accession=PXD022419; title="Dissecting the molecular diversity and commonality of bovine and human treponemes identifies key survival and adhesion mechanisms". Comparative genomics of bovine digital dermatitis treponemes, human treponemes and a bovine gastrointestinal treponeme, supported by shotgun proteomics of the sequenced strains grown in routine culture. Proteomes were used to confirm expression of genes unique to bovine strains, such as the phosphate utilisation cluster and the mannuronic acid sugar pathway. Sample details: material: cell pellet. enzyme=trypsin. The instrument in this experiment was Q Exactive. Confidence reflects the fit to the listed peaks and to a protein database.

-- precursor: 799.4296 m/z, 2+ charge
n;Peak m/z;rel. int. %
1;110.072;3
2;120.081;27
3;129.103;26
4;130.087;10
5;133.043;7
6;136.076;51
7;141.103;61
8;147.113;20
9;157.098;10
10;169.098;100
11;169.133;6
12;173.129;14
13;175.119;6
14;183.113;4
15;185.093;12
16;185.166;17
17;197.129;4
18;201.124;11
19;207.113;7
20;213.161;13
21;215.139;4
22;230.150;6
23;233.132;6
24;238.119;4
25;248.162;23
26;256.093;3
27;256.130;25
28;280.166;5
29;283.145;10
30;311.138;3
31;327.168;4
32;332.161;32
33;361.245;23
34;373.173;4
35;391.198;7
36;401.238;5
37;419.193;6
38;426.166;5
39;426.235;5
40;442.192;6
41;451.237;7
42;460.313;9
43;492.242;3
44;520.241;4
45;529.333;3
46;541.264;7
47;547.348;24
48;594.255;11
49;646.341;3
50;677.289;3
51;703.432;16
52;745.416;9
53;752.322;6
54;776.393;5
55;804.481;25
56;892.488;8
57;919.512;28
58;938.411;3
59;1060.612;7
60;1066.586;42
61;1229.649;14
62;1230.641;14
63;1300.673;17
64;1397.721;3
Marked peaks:
y1 +K: 147.113
y2 +T: 248.162
y3 +L: 361.245
y4 +V: 460.313
y5 +S: 547.348
y7 +GV: 703.432
y8 +T: 804.481
y9 +D: 919.512
y10 +F: 1066.586
y11 +Y: 1229.649
y12 +A: 1300.673
y13 +P: 1397.721
b2 +IS: 201.124
y1-H2O: 129.103
y1-NH3: 130.087
y2-H2O: 230.150
y5-H2O: 529.333
b2-H2O: 183.113
b3-H2O: 280.166
a2: 173.129
int PA-CO: 141.103
int GV: 157.098
int PA: 169.098
int SP: 185.093
int VL-CO: 185.166
int LT-H2O: 197.129
int VL: 213.161
int LT: 215.139
int SPA-H2O: 238.119
int SPA: 256.130
int YF-CO: 283.145
int YF: 311.138
int PAY: 332.161
int DTGV: 373.173
int SVLT: 401.238
int SPAY: 419.193
int YFD: 426.166
int PAYFD: 594.255
Imm-F: 120.081
Imm-Y: 136.076
Peptide: ISPAYFDTGVSVLTK, probability 99%
Formula: C74H116N16O23; Calculated mass: 1596.8399 Da; Precursor error: +3.0 ppm; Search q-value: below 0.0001